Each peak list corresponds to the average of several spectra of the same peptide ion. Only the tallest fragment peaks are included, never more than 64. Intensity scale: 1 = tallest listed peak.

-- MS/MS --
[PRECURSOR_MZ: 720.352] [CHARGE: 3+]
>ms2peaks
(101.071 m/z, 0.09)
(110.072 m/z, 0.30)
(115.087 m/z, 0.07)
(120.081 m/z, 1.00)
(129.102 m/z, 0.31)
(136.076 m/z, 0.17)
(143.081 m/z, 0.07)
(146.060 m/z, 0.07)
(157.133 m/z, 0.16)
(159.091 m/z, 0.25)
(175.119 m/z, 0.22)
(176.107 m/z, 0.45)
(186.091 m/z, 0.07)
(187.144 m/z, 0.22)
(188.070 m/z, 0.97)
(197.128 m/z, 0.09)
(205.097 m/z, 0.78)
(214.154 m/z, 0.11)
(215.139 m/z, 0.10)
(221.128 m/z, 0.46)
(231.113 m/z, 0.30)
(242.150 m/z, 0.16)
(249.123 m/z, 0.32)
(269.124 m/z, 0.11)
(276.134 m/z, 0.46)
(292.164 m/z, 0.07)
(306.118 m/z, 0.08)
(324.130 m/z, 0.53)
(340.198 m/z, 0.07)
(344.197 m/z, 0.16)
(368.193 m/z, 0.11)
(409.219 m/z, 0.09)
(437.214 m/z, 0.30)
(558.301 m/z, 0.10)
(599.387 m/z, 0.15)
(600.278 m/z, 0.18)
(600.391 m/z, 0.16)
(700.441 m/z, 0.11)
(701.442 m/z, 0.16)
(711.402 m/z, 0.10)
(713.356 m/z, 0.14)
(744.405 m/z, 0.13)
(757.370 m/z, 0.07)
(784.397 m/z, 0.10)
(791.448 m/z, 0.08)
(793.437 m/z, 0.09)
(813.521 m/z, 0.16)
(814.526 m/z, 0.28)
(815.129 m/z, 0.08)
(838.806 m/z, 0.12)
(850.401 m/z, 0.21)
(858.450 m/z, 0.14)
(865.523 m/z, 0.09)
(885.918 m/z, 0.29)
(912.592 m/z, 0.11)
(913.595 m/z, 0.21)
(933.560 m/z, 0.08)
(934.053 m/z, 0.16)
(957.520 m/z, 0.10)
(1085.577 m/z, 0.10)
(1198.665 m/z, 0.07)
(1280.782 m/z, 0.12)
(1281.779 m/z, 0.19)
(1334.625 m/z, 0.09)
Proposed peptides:
1. ADHIYLATDLDREGEAIAW (confidence 0.99)
PTMs: none | Backbone bonds with an ion: 10 of 18 | From protein: DNA topoisomerase 1 (topA, P06612) | Position in protein: 103-121 | Residues the ladder does not order: A1-H3, T8-E13, G14-E15
Peak annotations: 110.07 -> H immonium; 136.08 -> Y immonium; 159.09 -> W immonium; 205.10 -> y1; 276.13 -> y2; 306.12 -> b3-H2O; 324.13 -> b3; 409.22 -> a4; 437.21 -> b4; 600.28 -> b5; 713.36 -> b6; 757.37 -> b13 2+; 784.40 -> b7; 850.40 -> b15 2+; 885.92 -> b16 2+

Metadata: Derived from Escherichia coli. Which fragmentation method? HCD.